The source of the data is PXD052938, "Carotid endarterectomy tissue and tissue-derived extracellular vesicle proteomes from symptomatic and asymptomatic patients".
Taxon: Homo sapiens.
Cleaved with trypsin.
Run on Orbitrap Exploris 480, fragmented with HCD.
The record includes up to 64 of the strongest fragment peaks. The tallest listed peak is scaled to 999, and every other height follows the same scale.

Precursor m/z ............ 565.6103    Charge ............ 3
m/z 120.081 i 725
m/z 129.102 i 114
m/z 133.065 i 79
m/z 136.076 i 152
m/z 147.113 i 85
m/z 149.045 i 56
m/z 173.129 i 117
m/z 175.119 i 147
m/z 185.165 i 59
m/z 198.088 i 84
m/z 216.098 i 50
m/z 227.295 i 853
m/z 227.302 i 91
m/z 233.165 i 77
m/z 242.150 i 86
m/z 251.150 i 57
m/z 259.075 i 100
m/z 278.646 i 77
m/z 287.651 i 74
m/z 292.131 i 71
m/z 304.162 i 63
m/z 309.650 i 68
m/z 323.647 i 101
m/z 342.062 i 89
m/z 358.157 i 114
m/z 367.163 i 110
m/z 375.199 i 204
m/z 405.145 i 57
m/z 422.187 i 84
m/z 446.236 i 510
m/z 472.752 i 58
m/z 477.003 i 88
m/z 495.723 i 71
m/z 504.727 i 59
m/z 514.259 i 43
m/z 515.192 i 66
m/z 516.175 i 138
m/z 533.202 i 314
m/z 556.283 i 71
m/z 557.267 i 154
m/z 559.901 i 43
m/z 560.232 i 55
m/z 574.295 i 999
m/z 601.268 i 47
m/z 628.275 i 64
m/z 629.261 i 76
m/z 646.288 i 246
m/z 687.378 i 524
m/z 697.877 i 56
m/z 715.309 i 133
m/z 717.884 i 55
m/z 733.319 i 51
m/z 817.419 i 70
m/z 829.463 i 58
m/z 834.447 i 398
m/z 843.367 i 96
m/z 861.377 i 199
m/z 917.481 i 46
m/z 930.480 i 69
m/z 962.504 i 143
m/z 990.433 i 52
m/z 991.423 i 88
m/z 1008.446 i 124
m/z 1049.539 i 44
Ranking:
- QM[+15.9949]EQISQFLQAAER (confident)
Molecular formula: C71H115N21O25S
Calculated monoisotopic mass: 1693.8094 Da
Intensity explained: 67%
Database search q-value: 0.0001
Protein: Transgelin-2 (TAGLN2, P37802)
Residues: 89-102
Taxon: Homo sapiens
Measured neutral mass: 1693.809 Da
Interpreted peaks: 175.119 y1, 304.162 y2, 375.199 y3, 446.236 y4, 574.295 y5, 287.651 y5++, 687.378 y6, 834.447 y7, 962.504 y8, 1049.539 y9, 405.145 b3, 533.202 b4, 646.288 b5, 733.319 b6, 861.377 b7, 1008.446 b8, 556.283 y5-H2O, 557.267 y5-NH3, 278.646 y5-H2O++, 817.419 y7-NH3, 472.752 y8-H2O++, 259.075 b2-NH3, 515.192 b4-H2O, 516.175 b4-NH3, 628.275 b5-H2O, 629.261 b5-NH3, 715.309 b6-H2O, 843.367 b7-H2O, 990.433 b8-H2O, 991.423 b8-NH3, 198.088 internal SQ-H2O, 216.098 internal SQ, 242.150 internal QI, 120.081 Imm-F